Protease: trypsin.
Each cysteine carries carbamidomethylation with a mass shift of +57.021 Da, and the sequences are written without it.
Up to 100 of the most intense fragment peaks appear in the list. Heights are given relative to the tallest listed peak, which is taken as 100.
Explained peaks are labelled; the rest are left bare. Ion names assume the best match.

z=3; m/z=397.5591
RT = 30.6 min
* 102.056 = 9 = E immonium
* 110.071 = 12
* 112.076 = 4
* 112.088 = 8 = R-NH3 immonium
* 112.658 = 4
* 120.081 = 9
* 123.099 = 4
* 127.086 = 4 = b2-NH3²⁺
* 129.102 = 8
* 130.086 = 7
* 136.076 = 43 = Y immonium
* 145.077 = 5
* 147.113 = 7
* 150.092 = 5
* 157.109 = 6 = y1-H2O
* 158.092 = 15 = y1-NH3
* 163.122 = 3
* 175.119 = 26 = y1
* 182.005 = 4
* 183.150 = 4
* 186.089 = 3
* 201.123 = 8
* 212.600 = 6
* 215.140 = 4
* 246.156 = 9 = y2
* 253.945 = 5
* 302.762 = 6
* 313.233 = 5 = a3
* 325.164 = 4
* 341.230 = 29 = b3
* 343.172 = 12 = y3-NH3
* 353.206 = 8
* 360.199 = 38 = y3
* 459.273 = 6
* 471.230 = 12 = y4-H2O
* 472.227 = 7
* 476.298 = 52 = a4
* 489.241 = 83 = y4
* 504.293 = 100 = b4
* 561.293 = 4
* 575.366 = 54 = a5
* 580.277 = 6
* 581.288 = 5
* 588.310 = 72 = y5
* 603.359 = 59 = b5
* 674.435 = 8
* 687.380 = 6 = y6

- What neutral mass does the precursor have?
  From (m/z − 1.00728) × 3 we get 1189.655 Da.

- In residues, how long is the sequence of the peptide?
  Number of residues: 10.

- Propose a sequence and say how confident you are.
  RIAYVVENAR [99%]

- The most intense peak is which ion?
  What appears at m/z 504.293 is b4, namely the first 4 residues (RIAY), charge 1+.